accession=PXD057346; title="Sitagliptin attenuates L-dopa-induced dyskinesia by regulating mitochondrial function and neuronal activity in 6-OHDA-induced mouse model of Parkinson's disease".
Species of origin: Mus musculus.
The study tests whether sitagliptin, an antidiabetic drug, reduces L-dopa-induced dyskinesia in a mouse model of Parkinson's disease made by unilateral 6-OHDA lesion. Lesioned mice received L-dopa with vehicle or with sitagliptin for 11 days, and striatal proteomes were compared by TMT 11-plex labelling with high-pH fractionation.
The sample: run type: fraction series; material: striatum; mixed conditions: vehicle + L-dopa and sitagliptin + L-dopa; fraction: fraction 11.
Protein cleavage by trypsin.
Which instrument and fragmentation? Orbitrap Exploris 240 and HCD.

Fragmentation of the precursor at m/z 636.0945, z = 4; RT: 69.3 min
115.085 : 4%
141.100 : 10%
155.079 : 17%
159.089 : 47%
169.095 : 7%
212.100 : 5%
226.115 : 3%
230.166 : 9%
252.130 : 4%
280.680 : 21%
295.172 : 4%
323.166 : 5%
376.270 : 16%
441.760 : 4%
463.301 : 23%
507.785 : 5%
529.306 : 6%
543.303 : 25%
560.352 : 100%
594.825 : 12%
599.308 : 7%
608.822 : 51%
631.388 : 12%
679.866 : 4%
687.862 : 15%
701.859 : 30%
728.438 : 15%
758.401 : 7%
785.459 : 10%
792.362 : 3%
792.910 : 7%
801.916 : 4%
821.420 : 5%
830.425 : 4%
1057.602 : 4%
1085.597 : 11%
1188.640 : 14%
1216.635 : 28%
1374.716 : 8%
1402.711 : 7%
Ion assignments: int. PA-CO = 141.100 | int. GP = 155.079 | imm. W = 159.089 | int. PA = 169.095 | int. GPG = 212.100 | int. GPA = 226.115 | whole tag = 230.166 | int. PGP = 252.130 | y3^2 = 280.680 | int. PGPA = 323.166 | y1 = 376.270 | y7^2 = 441.760 | y2 = 463.301 | b7^2 = 507.785 | b8^2 = 543.303 | y3 = 560.352 | b9^2 = 608.822 | y4 = 631.388 | b10^2 = 701.859 | y5 = 728.438 | b11^2 = 758.401 | y6 = 785.459 | b12-H2O^2 = 792.910 | b12^2 = 801.916 | b13-H2O^2 = 821.420 | b13^2 = 830.425 | a8 = 1057.602 | b8 = 1085.597 | a9 = 1188.640 | b9 = 1216.635 | a10 = 1374.716 | b10 = 1402.711
Sequences that fit:
1. [TMT6plex]-VIRGEETAMWISGPGPAPSK[TMT6plex]: 0.99
Formula: C108[13C]8H187N27[15N]2O32S
Calculated mass: 2540.3827 Da
Share of listed intensity explained: 90%
Cleavages seen: 13 of 19
Order taken from the database: V1-T7